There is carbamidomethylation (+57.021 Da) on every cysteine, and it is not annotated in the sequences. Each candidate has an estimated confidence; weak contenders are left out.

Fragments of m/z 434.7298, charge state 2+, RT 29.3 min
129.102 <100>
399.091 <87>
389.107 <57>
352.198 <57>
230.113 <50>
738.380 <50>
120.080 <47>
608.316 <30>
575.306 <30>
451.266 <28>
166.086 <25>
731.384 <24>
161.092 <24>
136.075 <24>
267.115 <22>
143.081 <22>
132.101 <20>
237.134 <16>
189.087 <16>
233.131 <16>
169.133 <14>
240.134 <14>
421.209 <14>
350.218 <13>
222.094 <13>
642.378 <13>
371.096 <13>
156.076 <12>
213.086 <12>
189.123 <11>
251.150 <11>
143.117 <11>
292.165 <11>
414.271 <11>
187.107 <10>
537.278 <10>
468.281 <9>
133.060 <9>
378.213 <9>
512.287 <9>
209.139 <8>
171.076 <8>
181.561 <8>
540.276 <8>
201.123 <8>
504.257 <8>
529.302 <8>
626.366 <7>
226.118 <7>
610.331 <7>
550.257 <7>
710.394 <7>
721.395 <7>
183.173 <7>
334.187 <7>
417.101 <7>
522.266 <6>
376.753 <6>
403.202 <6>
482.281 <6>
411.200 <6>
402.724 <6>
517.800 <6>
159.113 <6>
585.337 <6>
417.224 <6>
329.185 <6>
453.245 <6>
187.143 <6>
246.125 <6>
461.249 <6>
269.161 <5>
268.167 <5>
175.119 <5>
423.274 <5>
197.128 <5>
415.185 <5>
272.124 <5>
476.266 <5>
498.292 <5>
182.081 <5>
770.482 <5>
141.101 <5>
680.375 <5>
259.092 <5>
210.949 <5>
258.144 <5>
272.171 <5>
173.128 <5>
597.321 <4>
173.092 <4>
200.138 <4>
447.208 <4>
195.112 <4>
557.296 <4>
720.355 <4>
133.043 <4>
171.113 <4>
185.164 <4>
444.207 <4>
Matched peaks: none
Suggested sequence: unidentified

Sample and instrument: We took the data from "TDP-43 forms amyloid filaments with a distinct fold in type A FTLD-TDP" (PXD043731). Sample species: Homo sapiens. Proteins were digested with chymotrypsin. Acquired on Orbitrap Eclipse with HCD.